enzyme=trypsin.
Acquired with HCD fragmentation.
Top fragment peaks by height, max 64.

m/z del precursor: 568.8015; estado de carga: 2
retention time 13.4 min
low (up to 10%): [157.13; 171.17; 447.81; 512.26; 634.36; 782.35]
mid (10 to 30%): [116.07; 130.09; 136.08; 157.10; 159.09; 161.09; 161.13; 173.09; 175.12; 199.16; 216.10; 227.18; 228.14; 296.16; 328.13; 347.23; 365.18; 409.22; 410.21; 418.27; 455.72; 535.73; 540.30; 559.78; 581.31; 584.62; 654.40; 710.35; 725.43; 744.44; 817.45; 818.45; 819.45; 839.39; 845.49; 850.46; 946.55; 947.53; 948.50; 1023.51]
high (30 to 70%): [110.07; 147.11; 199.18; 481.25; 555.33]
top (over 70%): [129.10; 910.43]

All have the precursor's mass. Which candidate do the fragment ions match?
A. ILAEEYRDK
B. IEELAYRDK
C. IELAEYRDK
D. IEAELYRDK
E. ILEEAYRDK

Candidate A: ILAEEYRDK. Ion types: b and y; matched: 9 for A, 4 for B, 5 for C, 4 for D and 7 for E.

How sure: 99%
Matched peaks: 147.11 = y1; 581.31 = y4; 710.35 = y5; 839.39 = y6; 910.43 = y7; 455.72 = y7 2+; 1023.51 = y8; 512.26 = y8 2+; 227.18 = b2; 129.10 = y1-H2O; 130.09 = y1-NH3; 199.18 = a2; 136.08 = imm(Y)